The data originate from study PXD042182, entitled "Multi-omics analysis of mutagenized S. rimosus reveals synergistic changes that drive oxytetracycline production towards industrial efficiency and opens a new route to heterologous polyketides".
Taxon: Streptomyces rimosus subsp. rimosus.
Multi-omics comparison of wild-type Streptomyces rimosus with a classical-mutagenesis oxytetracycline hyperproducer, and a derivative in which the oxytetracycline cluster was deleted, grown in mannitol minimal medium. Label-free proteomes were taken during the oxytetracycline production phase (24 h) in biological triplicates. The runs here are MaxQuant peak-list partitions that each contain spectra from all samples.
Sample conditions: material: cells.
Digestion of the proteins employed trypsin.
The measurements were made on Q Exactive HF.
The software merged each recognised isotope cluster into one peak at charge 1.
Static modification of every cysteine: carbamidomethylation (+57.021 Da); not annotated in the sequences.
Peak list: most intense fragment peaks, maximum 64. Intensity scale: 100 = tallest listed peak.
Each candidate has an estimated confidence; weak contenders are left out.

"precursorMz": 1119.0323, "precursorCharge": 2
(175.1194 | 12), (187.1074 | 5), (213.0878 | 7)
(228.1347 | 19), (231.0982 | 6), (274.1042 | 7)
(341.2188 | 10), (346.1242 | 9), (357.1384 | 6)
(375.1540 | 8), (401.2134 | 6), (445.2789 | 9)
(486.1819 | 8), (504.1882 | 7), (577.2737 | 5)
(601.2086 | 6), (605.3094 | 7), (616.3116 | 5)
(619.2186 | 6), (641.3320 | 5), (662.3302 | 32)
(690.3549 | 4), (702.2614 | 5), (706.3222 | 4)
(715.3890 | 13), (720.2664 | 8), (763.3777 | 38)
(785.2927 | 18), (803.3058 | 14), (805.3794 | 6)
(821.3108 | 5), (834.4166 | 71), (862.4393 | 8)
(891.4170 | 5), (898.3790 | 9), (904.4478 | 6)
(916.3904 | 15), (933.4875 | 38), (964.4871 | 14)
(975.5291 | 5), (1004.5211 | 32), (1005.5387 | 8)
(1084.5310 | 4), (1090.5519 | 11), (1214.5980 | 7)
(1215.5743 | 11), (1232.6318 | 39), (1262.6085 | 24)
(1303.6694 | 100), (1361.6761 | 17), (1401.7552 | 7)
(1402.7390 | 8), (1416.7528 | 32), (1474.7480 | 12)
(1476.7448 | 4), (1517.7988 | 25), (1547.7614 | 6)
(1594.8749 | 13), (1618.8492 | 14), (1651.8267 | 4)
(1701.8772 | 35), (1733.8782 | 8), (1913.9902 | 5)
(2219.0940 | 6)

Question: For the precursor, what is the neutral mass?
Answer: A neutral mass of 2236.050 Da follows from (m/z − 1.00728) × 2.

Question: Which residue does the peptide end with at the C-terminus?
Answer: Lysine, i.e. K.

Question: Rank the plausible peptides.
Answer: SGETEDTTIADLAVATGCGQIK [firm]

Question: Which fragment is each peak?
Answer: y_4 = 445.2789, y_5 = 605.3094, y_6 = 662.3302, y_7 = 763.3777, y_8 = 834.4166, y_9 = 933.4875, y_10 = 1004.5211, y_12 = 1232.6318, y_13 = 1303.6694, y_14 = 1416.7528, y_15 = 1517.7988, y_16 = 1618.8492, y_17 = 1733.8782, b_3 = 274.1042, b_4 = 375.1540, b_5 = 504.1882, b_6 = 619.2186, b_7 = 720.2664, b_8 = 821.3108, b_4-H2O = 357.1384, b_5-H2O = 486.1819, b_6-H2O = 601.2086, b_7-H2O = 702.2614, b_8-H2O = 803.3058, b_9-H2O = 916.3904, ET-H2O internal = 213.0878, ET internal = 231.0982, TED internal = 346.1242

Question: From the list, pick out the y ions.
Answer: y4, y5, y6, y7, y8, y9, y10, y12, y13, y14, y15, y16 and y17.

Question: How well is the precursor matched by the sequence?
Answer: Expected m/z 1119.0337; deviation -1.3 ppm.